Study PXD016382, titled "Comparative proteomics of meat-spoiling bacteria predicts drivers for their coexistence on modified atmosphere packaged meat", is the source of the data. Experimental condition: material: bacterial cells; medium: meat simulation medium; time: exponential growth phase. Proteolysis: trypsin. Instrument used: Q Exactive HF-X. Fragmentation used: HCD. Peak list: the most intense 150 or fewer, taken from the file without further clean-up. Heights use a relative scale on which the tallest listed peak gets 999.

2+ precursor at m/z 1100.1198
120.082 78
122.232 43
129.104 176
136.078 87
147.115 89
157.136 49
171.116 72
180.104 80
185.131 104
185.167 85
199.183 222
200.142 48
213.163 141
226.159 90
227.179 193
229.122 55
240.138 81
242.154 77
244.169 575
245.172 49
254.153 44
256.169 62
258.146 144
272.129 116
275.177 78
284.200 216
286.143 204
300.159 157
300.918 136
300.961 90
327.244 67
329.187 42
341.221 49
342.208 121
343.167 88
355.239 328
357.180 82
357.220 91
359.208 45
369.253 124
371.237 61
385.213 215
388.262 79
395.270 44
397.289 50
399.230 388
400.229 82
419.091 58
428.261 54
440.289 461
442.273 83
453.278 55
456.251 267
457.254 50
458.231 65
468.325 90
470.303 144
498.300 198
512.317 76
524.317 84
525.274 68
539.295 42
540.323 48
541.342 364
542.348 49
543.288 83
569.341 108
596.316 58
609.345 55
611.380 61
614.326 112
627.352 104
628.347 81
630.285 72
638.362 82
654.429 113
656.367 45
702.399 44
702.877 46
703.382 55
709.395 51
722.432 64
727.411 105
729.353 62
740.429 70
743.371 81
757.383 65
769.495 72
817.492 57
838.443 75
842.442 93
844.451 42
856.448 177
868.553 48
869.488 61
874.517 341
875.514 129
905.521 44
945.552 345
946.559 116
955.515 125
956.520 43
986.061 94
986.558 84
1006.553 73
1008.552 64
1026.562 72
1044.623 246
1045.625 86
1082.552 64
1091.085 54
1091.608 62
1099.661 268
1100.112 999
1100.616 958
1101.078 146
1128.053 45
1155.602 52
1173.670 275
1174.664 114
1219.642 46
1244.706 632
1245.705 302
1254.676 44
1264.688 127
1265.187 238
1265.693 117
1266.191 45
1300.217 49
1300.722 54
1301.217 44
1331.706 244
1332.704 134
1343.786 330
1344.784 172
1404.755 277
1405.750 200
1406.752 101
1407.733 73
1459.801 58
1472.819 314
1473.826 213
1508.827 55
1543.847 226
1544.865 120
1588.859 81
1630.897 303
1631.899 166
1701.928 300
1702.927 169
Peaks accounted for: 147.115 is y1 +K, 244.169 is y2 +P, 440.289 is y4 +PV, 541.342 is y5 +T, 654.429 is y6 +L, 817.492 is y7 +Y, 874.517 is y8 +G, 945.552 is y9 +A, 1044.623 is y10 +V, 1173.670 is y11 +E, 1244.706 is y12 +A, 1343.786 is y13 +V, 1472.819 is y14 +E, 1543.847 is y15 +A, 1630.897 is y16 +S, 1701.928 is y17 +A, 227.179 is b2 +LI, 284.200 is b3 +G, 399.230 is b4 +D, 498.300 is b5 +V, 569.341 is b6 +A, 656.367 is b7 +S, 727.411 is b8 +A, 856.448 is b9 +E, 955.515 is b10 +V, 1026.562 is b11 +A, 1155.602 is b12 +E, 1254.676 is b13 +V, 129.104 is y1-H2O, 226.159 is y2-H2O, 524.317 is y5-NH3, 638.362 is b7-H2O, 709.395 is b8-H2O, 838.443 is b9-H2O, 1008.552 is b11-H2O, 199.183 is a2, 371.237 is a4, 470.303 is a5, 1091.608 is parent-NH3++, 1100.112 is parent++, 171.116 is int(IG), 229.122 is int(EV), 240.138 is int(VAS-H2O), 258.146 is int(VAS), 272.129 is int(GDV), 286.143 is int(IGD), 300.159 is int(AEV), 329.187 is int(VASA), 343.167 is int(GDVA), 357.180 is int(EVAG), 385.213 is int(IGDV), 136.078 is imm. Y, 245.172 is y2 iso1, 400.229 is b4 iso1, 542.348 is y5 iso1, 875.514 is y8 iso1, 946.559 is y9 iso1, 956.520 is b10 iso1, 1045.625 is y10 iso1, 1100.616 is parent++ iso1, 1174.664 is y11 iso1, 1245.705 is y12 iso1, 1344.784 is y13 iso1, 1473.826 is y14 iso1, 1631.899 is y16 iso1, 1702.927 is y17 iso1
Suggested sequence: LIGDVASAEVAEVAGYLTPVPK
Assignment confidence: 0.99
Formula: C100H163N23O32 | Calculated monoisotopic mass: 2198.1835 Da | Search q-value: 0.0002 | Protein: Bifunctional protein FolD (folD, A0AAW9JXU3) | Location: 234-255 | Protein's organism: Carnobacterium maltaromaticum | Neutral mass: 2198.225 Da | Residues the ladder does not order: P19-V20